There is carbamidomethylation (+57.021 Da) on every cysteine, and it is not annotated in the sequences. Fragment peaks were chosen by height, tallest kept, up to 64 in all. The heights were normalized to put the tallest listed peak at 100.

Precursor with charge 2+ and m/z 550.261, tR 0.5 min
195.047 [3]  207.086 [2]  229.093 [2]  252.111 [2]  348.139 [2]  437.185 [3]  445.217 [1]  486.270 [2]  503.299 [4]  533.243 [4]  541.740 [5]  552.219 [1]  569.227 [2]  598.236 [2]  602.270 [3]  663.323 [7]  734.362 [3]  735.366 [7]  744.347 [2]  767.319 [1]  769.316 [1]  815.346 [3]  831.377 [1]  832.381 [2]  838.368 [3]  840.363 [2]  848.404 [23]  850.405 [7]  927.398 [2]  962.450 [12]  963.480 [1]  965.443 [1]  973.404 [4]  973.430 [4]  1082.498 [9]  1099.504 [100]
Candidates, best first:
* HNNACGLASR (0.99)
Mods: only the fixed ones
Chemical formula: C42H70N18O15S
Calculated mass: 1098.4989 Da
Bonds covered: 7 of 9
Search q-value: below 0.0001
From protein: Bifunctional purine biosynthesis protein PurH (purH, A0A1M5GMY3)
Protein positions: 279-288
Order taken from the database: G6-L7, S9-R10
Peak assignments:
mz,ion
252.111,b2
348.139,b3-H2O
437.185,b4
486.270,y5-NH3
503.299,y5
541.740,precursor-NH3 2+
663.323,y6
734.362,y7
767.319,b7
831.377,y8-NH3
838.368,b8
848.404,y8
962.450,y9
1099.504,precursor

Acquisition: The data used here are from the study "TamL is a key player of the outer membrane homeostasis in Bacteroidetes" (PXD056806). Taxon: Flavobacterium johnsoniae. Conditions of this sample: medium: CYE medium. Proteins were subjected to digestion with trypsin. The instrument in this experiment was timsTOF Pro.